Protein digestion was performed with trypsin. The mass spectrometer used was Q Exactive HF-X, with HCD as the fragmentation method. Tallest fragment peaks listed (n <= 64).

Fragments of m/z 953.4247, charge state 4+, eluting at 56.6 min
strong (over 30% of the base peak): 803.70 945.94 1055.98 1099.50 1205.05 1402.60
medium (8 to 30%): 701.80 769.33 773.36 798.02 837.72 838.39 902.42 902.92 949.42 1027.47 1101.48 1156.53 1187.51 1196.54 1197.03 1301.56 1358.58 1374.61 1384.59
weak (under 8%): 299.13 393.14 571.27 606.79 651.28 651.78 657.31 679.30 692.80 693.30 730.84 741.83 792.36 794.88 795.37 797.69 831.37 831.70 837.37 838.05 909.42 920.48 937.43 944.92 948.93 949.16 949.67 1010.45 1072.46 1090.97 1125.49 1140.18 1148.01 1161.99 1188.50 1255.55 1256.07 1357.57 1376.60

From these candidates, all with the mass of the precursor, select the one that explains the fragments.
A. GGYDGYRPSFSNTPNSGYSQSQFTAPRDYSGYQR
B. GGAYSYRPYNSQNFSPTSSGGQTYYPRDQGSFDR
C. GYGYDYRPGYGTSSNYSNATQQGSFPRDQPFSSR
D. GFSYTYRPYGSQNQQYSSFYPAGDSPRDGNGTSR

A, which is GGYDGYRPSFSNTPNSGYSQSQFTAPRDYSGYQR.

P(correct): 0.99
Ion assignments: 1205.05 (y21^2), 1402.60 (b13), 945.94 (y16^2), 803.70 (y21^3), 1055.98 (y18^2), 1099.50 (y19^2), 1156.53 (y20^2), 1301.56 (b12), 838.39 (y14^2), 1196.54 (y21-NH3^2), 701.80 (b13^2), 1027.47 (y17^2), 769.33 (b7), 1374.61 (a13), 902.92 (y15^2+i), 1187.51 (b11), 902.42 (y15^2), 1384.59 (b13-H2O), 773.36 (y6), 949.42 (prec-NH3^4+i), 795.37 (y13^2+i), 837.37 (y22^3), 949.67 (prec-NH3^4+2i), 1140.18 (y30^3), 1148.01 (y20-NH3^2), 693.30 (b13-NH3^2), 794.88 (y13^2), 651.78 (b12^2+i), 1090.97 (y19-NH3^2), 393.14 (b4), 949.16 (prec-NH3^4), 1255.55 (y22^2), 651.28 (b12^2), 692.80 (b13-H2O^2), 730.84 (y12^2), 606.79 (y10^2), 299.13 (int PNS), 571.27 (y9^2), 948.93 (prec-H2O^4), 741.83 (b14-NH3^2), 657.31 (y11^2), 937.43 (y16-NH3^2)